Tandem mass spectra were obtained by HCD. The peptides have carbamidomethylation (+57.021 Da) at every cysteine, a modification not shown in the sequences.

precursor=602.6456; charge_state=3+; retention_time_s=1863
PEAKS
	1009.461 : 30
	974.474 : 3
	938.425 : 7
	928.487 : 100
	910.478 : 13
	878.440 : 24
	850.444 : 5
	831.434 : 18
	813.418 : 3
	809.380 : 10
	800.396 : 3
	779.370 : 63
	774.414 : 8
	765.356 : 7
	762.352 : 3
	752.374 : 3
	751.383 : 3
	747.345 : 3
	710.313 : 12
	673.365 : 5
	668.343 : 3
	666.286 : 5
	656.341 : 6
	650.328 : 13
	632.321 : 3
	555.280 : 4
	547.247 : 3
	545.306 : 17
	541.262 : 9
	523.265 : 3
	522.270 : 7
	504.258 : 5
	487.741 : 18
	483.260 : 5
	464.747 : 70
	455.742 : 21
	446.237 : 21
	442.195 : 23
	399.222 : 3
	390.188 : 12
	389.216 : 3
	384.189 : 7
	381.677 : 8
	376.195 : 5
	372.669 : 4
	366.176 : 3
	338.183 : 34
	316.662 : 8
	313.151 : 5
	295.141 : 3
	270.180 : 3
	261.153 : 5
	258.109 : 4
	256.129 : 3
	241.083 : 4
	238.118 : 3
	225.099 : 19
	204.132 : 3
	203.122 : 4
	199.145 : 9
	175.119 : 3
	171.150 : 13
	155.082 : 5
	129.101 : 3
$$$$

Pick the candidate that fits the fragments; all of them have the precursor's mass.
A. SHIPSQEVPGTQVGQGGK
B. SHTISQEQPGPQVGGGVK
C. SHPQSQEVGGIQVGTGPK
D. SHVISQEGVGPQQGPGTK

Answer A: SHIPSQEVPGTQVGQGGK. Per candidate, the matched b and y ions number 17 for A, 2 for B, 1 for C and 2 for D.

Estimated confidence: 99%
Fragment matches: {"y1-H2O": 129.101, "internal PG": 155.082, "y2": 204.132, "b2": 225.099, "internal PGT-H2O": 238.118, "internal PGT": 256.129, "internal QE": 258.109, "y3": 261.153, "internal PSQ-H2O": 295.141, "internal PSQ": 313.151, "b6-H2O^2": 316.662, "b3": 338.183, "b7-NH3^2": 381.677, "internal PGTQ": 384.189, "y4": 389.216, "b7^2": 390.188, "internal PSQE": 442.195, "y5": 446.237, "y10-H2O^2": 455.742, "y10^2": 464.747, "internal PGTQV": 483.260, "b5-H2O": 504.258, "b5": 522.270, "internal PSQEV": 541.262, "y6": 545.306, "b6-H2O": 632.321, "b6": 650.328, "y7-NH3": 656.341, "y7": 673.365, "y8": 774.414, "b7": 779.370, "y9-H2O": 813.418, "y9": 831.434, "a8": 850.444, "b8": 878.440, "y10-H2O": 910.478, "y10": 928.487}